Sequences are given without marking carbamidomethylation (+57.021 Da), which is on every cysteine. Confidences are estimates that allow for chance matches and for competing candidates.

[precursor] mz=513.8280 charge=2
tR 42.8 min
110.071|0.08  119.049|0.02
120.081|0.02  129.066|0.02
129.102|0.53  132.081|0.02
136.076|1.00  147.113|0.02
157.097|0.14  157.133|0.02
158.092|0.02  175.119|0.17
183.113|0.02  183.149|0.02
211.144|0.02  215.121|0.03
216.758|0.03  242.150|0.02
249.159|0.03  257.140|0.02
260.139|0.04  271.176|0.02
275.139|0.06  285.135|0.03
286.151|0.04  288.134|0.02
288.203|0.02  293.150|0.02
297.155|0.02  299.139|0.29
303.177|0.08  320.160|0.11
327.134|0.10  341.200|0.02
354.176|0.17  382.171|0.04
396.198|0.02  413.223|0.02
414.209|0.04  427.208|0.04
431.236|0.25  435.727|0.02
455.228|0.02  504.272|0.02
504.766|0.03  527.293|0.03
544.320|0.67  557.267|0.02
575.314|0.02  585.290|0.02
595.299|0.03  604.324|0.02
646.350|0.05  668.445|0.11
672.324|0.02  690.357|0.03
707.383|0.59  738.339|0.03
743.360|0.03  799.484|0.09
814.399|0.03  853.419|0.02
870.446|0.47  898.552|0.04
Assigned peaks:
158.09,y1-NH3
175.12,y1
211.14,b2-NH3
271.18,y2-NH3
288.20,y2
341.20,b3-H2O
668.45,y6
799.48,y7
898.55,y8
Call: KVMPAVIIR
Conf.: fairly high, 90%
Formula: C47H87N13O10S
Monoisotopic mass: 1025.6420 Da
Mass error: -0.5 ppm
Share of listed intensity explained: 8%
Backbone bonds with an ion: 5 of 8
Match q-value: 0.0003
Observed mass: 1025.641 Da
Order taken from the database: P4-I7
Likely co-fragmented peptide: GVYYLQQR, 2+, precursor 513.77. Ions: b2 157.10, y2 303.18, b3 320.16, y3 431.24, y4 544.32, y5 707.38, y6 870.45

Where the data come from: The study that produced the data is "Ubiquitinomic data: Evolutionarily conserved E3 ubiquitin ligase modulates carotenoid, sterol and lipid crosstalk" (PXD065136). This sample is of Phaffia rhodozyma origin. Experimental condition: strain: CBS 6938; material: cells; time: 12 h culture; extract: K-ε-GG ubiquitin remnant peptide enrichment. Proteolysis: trypsin. Spectra were acquired by HCD fragmentation; the instrument was Q Exactive HF-X.